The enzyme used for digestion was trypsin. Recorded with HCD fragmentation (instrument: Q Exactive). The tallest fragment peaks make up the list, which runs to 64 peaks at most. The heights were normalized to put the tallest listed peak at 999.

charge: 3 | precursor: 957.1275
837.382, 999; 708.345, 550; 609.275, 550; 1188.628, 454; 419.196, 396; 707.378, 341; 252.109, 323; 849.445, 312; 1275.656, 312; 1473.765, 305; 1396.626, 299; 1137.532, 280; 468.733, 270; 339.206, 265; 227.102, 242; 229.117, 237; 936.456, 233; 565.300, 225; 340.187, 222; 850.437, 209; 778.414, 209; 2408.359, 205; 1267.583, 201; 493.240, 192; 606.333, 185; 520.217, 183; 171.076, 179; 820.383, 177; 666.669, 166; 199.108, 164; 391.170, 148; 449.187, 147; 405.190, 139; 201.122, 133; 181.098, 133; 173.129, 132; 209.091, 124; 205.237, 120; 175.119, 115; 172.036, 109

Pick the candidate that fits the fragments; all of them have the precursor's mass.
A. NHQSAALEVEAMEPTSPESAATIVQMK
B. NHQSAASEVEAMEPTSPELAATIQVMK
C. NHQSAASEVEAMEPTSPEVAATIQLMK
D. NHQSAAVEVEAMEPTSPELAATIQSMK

D

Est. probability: 99%
Fragment matches:
| m/z | ion |
|---|---|
| 837.382 | b8 |
| 708.345 | b7 |
| 609.275 | b6 |
| 1188.628 | y11 |
| 419.196 | b8²⁺ |
| 707.378 | y6 |
| 252.109 | b2 |
| 849.445 | y8 |
| 1275.656 | y12 |
| 1473.765 | y14 |
| 1396.626 | b13 |
| 468.733 | b9²⁺ |
| 227.102 | internal EP |
| 229.117 | internal VE |
| 936.456 | b9 |
| 340.187 | internal PEL |
| 778.414 | y7 |
| 1267.583 | b12 |
| 493.240 | y4 |
| 606.333 | y5 |
| 520.217 | b5-H2O |
| 199.108 | internal PT |
| 449.187 | b4-H2O |
| 201.122 | internal VE-CO |
| 181.098 | internal PT-H2O |
| 209.091 | internal EP-H2O |